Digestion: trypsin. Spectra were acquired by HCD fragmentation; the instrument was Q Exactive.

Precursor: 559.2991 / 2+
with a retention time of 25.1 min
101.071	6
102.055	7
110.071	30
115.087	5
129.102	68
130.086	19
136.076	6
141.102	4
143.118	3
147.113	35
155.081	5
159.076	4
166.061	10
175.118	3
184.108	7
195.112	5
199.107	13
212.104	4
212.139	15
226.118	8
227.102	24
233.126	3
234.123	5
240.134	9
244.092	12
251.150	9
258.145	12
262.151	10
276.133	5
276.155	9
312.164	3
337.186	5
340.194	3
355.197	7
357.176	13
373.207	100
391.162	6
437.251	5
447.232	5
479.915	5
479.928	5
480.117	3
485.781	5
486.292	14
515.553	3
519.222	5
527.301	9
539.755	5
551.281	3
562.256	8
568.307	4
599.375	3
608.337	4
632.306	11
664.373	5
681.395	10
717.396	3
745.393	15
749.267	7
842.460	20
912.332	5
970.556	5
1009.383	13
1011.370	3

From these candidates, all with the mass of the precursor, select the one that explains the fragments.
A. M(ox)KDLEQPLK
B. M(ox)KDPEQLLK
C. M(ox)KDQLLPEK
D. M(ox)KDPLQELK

Select C (M(ox)KDQLLPEK). b and y ions with a match: 6 for A, 6 for B, 11 for C and 6 for D.

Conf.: confident, 99%
Annotated peaks: {"147.113": "y_1", "276.155": "y_2", "373.207": "y_3", "486.292": "y_4", "599.375": "y_5", "970.556": "y_8", "485.781": "y_8^2", "391.162": "b_3", "519.222": "b_4", "632.306": "b_5", "745.393": "b_6", "129.102": "y_1-H2O", "130.086": "y_1-NH3", "258.145": "y_2-H2O", "355.197": "y_3-H2O", "212.139": "b_2-CH4SO", "568.307": "b_5-CH4SO", "681.395": "b_6-CH4SO", "717.396": "a_6", "527.301": "prec-CH4SO^2", "199.107": "int(PE-CO)", "227.102": "int(PE)", "244.092": "int(DQ)", "357.176": "int(DQL)", "101.071": "immonium Q", "102.055": "immonium E"}